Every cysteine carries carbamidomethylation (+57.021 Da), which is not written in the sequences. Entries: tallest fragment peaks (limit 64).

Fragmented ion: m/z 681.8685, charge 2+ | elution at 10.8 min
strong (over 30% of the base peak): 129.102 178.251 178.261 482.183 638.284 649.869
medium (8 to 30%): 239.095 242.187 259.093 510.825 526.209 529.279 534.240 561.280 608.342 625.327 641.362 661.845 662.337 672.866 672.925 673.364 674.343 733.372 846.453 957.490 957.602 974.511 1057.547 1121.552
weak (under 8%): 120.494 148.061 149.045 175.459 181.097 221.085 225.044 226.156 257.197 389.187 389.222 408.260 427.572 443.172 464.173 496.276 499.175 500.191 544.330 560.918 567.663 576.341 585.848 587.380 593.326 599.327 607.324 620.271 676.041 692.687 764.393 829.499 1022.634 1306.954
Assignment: LKM[Oxidation]QLAKKEEE
Confidence in the match: secure
Alternative assignments: none
Modified residues: oxidation on M3
Formula: C58H103N15O20S
Error: -0.0 ppm
Bonds covered: 9 of 10
Neutral mass: 1361.722 Da
Order not shown by the fragments: none
Annotated peaks: 649.869: p-CH4SO²⁺; 242.187: b2; 608.342: b10²⁺; 561.280: y9²⁺; 625.327: y10²⁺; 259.093: y2-H2O; 1121.552: y9; 733.372: y6; 1057.547: y9-CH4SO; 534.240: y4; 673.364: p-NH3²⁺; 974.511: y8; 672.866: p-H2O²⁺; 662.337: y5; 846.453: y7; 529.279: y9-CH4SO²⁺; 957.490: y8-NH3; 957.602: b8; 829.499: b7; 593.326: y10-CH4SO²⁺; 389.222: b3; 389.187: int(M[Oxidation]QL); 1022.634: b9-CH4SO; 148.061: y1

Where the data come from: Species sampled: Homo sapiens. Sample conditions: material: cell lysate affinity pull-down; extract: anti-HA pull-down. Proteins were digested with Glu-C. Measured on Orbitrap Fusion Lumos (HCD).